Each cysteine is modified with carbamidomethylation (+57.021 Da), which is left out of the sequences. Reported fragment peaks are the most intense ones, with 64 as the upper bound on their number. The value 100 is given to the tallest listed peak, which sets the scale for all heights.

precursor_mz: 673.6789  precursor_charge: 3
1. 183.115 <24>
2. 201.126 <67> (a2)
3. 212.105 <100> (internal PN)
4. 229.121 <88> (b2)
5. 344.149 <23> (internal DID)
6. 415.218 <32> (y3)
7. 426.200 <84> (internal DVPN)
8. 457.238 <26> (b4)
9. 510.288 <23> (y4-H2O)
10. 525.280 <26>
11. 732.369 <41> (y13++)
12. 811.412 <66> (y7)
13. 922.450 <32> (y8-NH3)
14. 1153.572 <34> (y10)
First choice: LDIDVPNVDVQGPELHMK (0.90)
Modified residues: none | Calculated monoisotopic mass: 2018.0143 Da | Error: +0.3 ppm | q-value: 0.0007 | Species: Mus musculus | Observed mass: 2018.015 Da

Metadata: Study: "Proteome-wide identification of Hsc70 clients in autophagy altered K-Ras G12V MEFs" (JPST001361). Sample: Mus musculus. Proteolysis: trypsin. The peptides were measured on Q Exactive.